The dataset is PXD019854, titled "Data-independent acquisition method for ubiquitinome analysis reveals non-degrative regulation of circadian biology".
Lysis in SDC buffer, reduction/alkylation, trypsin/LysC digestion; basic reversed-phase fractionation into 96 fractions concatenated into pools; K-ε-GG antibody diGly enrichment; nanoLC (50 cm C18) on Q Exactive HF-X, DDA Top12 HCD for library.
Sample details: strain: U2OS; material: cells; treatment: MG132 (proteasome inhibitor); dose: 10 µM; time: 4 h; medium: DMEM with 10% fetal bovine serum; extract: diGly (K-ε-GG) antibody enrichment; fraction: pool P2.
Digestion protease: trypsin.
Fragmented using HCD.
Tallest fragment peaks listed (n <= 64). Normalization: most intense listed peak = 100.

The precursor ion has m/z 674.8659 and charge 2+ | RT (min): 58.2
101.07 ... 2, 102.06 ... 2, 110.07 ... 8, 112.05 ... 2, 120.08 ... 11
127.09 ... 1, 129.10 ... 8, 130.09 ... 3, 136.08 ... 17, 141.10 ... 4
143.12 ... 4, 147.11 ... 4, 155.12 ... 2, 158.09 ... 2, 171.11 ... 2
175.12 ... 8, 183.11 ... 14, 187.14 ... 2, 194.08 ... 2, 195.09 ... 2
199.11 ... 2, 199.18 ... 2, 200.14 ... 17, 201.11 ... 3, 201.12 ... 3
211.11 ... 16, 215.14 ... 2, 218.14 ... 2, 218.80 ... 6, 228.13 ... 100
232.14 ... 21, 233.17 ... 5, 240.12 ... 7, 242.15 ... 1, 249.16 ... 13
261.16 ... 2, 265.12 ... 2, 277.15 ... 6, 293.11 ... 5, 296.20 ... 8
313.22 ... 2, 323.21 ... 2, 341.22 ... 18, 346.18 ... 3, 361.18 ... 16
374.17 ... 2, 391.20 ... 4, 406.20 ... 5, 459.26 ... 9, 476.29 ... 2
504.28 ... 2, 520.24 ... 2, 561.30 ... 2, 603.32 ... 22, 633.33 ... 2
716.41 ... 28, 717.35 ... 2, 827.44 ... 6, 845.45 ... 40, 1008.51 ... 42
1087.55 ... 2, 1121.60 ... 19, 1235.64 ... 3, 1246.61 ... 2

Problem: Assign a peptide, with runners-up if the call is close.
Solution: LNLYELK(gg)EGR
Estimated probability: 99%

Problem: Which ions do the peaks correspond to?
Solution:
102.06,Imm-E
136.08,Imm-Y
158.09,y1-NH3
175.12,y1
200.14,a2
211.11,b2-NH3
228.13,b2
232.14,y2
249.16,int(LY-CO)
265.12,int(YE-CO)
277.15,int(LY)
293.11,int(YE)
313.22,a3
323.21,b3-H2O
341.22,b3
361.18,y3
391.20,int(NLY)
406.20,int(LYE)
476.29,a4
504.28,b4
520.24,int(NLYE)
561.30,y8^2+
603.32,y4
633.33,b5
716.41,y5
827.44,y6-H2O
845.45,y6
1008.51,y7
1121.60,y8
1235.64,y9